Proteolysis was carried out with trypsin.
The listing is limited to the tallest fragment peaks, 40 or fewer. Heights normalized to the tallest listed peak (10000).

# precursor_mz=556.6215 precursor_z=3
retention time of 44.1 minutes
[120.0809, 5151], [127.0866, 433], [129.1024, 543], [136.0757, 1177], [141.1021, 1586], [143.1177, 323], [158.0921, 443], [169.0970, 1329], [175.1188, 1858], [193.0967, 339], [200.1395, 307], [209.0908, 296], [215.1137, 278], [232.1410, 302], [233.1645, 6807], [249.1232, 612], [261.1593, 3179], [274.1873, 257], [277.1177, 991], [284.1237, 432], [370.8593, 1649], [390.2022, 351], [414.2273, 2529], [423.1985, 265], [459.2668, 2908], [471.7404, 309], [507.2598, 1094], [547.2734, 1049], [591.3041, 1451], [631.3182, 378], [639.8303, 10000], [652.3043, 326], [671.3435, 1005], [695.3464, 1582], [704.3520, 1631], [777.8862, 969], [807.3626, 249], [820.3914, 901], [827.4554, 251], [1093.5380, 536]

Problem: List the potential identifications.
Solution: IFEPAPADRPN[Deamidated]GAVGR
Assignment confidence: very strong

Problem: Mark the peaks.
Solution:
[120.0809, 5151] F immonium, [127.0866, 433] none, [129.1024, 543] none, [136.0757, 1177] none, [141.1021, 1586] int. PA-CO, [143.1177, 323] none, [158.0921, 443] y1-NH3, [169.0970, 1329] int. PA, [175.1188, 1858] y1, [193.0967, 339] none, [200.1395, 307] none, [209.0908, 296] none, [215.1137, 278] y2-NH3, [232.1410, 302] y2, [233.1645, 6807] a2, [249.1232, 612] int. FE-CO, [261.1593, 3179] b2, [274.1873, 257] none, [277.1177, 991] int. FE, [284.1237, 432] int. PAD, [370.8593, 1649] none, [390.2022, 351] b3, [414.2273, 2529] y8²⁺, [423.1985, 265] none, [459.2668, 2908] y5, [471.7404, 309] y9²⁺, [507.2598, 1094] y10²⁺, [547.2734, 1049] y11-NH3²⁺, [591.3041, 1451] y12²⁺, [631.3182, 378] y13-NH3²⁺, [639.8303, 10000] y13²⁺, [652.3043, 326] int. PADRPN[Deamidated], [671.3435, 1005] y7, [695.3464, 1582] y14-H2O²⁺, [704.3520, 1631] y14²⁺, [777.8862, 969] y15²⁺, [807.3626, 249] none, [820.3914, 901] none, [827.4554, 251] y8, [1093.5380, 536] y11-NH3

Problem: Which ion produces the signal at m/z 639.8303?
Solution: For m/z 639.8303, the assignment is y13²⁺: the last 13 residues (PAPADRPNGAVGR), charge 2+.

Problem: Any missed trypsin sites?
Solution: None.

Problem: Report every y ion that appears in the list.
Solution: y1, y2, y5, y7, y8, y9, y10, y12, y13, y14 and y15.